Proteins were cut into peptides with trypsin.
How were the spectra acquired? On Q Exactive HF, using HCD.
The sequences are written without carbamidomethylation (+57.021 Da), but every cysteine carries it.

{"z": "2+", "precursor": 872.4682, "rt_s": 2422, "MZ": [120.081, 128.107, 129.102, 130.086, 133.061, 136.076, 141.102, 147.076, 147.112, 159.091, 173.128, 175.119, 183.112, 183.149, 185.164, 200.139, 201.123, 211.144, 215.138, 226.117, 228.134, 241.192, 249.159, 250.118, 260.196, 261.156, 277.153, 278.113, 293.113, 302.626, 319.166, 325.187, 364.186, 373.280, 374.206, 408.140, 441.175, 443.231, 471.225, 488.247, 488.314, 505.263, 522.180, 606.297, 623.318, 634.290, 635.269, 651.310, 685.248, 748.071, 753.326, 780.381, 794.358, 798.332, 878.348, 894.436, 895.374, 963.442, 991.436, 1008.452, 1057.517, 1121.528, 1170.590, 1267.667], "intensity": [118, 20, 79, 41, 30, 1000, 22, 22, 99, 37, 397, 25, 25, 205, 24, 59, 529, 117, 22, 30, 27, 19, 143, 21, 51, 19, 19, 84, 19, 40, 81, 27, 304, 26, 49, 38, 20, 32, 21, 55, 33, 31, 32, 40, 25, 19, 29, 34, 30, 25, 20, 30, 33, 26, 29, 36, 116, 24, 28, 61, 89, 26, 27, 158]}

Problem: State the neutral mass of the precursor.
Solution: 1742.922 Da, the result of (m/z minus 1.00728) times 2.

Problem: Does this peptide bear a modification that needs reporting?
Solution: No reportable modification.

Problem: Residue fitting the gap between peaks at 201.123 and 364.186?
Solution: Observed 163.063, residue mass 163.063, matched to tyrosine (Y).

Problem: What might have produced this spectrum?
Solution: SIYIPIYNYEDLIK [99%]

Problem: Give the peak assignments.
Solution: 129.102 (y1-H2O); 130.086 (y1-NH3); 136.076 (imm Y); 147.112 (y1); 173.128 (a2); 183.112 (b2-H2O); 183.149 (int. IP-CO); 201.123 (b2); 211.144 (int. IP); 249.159 (int. IY-CO); 250.118 (int. YN-CO); 260.196 (y2); 277.153 (int. IY); 278.113 (int. YN); 293.113 (int. YE); 364.186 (b3); 373.280 (y3); 374.206 (int. YIP); 408.140 (int. YED); 441.175 (int. YNY); 488.247 (int. PIYN); 522.180 (int. NYED); 651.310 (int. PIYNY); 1057.517 (y8); 1170.590 (y9); 1267.667 (y10)

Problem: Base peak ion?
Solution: That peak, m/z 136.076, is imm Y: the immonium ion of tyrosine.